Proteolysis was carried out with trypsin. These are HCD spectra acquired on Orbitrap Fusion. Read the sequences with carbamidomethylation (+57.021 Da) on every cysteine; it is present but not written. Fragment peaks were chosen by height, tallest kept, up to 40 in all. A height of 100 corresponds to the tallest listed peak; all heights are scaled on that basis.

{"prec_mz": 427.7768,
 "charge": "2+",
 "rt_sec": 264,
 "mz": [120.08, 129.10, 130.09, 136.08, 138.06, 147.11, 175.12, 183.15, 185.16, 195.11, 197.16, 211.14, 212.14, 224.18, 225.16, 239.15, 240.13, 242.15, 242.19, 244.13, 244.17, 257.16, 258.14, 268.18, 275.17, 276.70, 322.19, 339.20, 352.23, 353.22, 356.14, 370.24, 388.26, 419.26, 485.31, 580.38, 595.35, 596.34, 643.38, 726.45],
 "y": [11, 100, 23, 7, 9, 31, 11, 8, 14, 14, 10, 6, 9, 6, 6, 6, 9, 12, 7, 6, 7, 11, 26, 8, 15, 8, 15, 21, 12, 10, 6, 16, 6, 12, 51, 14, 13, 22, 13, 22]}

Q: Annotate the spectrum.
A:
* 147.11 = y1 +K
* 275.17 = y2 +Q
* 388.26 = y3 +I
* 485.31 = y4 +P
* 726.45 = y6 +LQ
* 242.19 = b2 +KL
* 370.24 = b3 +Q
* 580.38 = b5 +PI
* 129.10 = y1-18
* 130.09 = y1-17
* 257.16 = y2-18
* 258.14 = y2-17
* 596.34 = y5-17
* 224.18 = b2-18
* 225.16 = b2-17
* 352.23 = b3-18
* 353.22 = b3-17
* 419.26 = parent-17^2
* 183.15 = internal PI-28
* 211.14 = internal PI
* 242.15 = internal LQ
* 339.20 = internal LQP

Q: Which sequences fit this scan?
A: KLQPIQK [very likely, 90%]